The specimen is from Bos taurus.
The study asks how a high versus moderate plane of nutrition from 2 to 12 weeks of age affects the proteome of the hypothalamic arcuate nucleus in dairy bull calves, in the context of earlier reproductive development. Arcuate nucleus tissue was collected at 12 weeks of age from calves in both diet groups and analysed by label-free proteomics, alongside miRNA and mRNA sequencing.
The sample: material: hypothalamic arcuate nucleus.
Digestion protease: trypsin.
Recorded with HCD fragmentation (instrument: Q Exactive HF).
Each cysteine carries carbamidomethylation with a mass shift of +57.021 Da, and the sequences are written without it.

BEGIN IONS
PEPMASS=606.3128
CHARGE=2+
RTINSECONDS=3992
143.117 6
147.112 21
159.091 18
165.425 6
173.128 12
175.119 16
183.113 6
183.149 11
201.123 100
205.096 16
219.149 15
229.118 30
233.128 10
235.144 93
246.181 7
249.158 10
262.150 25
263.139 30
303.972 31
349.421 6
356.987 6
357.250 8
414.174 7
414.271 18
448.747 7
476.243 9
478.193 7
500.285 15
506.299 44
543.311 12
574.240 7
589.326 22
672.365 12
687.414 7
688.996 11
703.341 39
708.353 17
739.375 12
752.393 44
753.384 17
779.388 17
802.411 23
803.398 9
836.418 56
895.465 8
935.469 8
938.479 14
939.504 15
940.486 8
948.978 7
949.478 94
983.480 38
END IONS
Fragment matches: y1 147.11, y3 357.25, y4 414.27, y5 543.31, y6 703.34, y7 802.41, y8 949.48, b2 263.14, a2 235.14
ID: YVFVCEGPLK
Posterior probability: 99%
Error: +4.5 ppm
Share of listed intensity explained: 31%
Bond coverage: 7 of 9
Source protein: RAB7A interacting MON1-CCZ1 complex subunit 1 (RIMOC1, E1BBG4)
Species: Bos taurus
Order not shown by the fragments: Y1-V2, P8-L9